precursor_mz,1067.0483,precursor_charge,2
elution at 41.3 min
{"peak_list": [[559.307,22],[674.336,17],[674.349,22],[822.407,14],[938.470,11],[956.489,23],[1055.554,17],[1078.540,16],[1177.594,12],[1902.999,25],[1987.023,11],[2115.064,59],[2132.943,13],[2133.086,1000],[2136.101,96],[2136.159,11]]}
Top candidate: TESKLDFTGVVQ[+0.9840]NTITNHK (40%); else TESKLDFTGVVQNTITN[+0.9840]HK (25%); else TESKLDFTGVVQN[+0.9840]TITNHK (20%)
Same sequence; the site is what is uncertain.
Protein's organism: Chryseobacterium nematophagum; Neutral mass: 2132.082 Da
Identified fragments (best match): b5 (559.307), b6 (674.336), y8-H2O (938.470), y8 (956.489), y9 (1055.554), b10 (1078.540), b11 (1177.594), y17 (1902.999), prec (2133.086)

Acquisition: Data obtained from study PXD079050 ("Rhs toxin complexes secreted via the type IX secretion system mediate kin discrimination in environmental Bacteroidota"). The biological material was derived from Chryseobacterium nematophagum. The sample: material: culture supernatant (secreted proteins); genotype: wild type; time: overnight culture; extract: TCA precipitation. The protease used was trypsin. Mass spectrometer: timsTOF HT.